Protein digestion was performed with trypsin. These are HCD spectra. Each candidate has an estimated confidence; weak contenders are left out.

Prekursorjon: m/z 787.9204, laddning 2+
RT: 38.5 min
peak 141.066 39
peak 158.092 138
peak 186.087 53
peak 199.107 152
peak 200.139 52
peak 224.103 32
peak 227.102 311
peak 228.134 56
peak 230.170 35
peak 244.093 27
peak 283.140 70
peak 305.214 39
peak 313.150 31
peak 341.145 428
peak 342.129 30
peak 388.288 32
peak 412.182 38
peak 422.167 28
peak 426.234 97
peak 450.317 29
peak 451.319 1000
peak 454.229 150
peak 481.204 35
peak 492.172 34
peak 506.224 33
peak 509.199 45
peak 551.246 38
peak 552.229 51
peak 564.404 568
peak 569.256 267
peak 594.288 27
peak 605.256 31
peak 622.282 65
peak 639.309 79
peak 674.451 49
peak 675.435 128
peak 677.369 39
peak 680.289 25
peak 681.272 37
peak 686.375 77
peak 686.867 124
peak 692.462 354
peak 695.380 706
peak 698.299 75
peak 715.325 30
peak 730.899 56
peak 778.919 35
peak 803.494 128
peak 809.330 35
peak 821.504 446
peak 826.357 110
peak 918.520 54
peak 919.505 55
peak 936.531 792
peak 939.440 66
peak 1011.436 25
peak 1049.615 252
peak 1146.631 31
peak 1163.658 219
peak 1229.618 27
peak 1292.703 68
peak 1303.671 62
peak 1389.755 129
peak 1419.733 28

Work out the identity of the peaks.
y1 451.319 | y5 936.531 | y9^2+ 695.380 | y2 564.404 | y4 821.504 | internal PEN 341.145 | y3 692.462 | internal PE 227.102 | internal PENLD 569.256 | y6 1049.615 | y7 1163.658 | internal PE-CO 199.107 | internal PENL 454.229 | a2 158.092 | y9 1389.755 | y3-NH3 675.435 | y4-H2O 803.494 | y9-NH3^2+ 686.867 | b6 639.309 | y9-H2O^2+ 686.375 | internal PENLDE 698.299 | b3 283.140 | y8 1292.703 | b6-NH3 622.282 | y10^2+ 730.899 | internal NL 228.134 | y5-NH3 919.505 | y5-H2O 918.520 | b2 186.087 | internal NL-CO 200.139 | y3-H2O 674.451 | b5-NH3 509.199 | tag ion 305.214 | b4 412.182 | p-H2O^2+ 778.919 | y7-NH3 1146.631 | internal EN 244.093 | b9 1011.436

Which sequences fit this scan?
1) NAPENLDEQIK(tmtpro) | confident

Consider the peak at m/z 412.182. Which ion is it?
It is b4 at m/z 412.182: the first 4 residues (NAPE), charge 1+.

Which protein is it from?
Complex I assembly factor ACAD9, mitochondrial (Acad9, Q8JZN5), residues 593 to 603.

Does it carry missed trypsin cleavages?
No, none.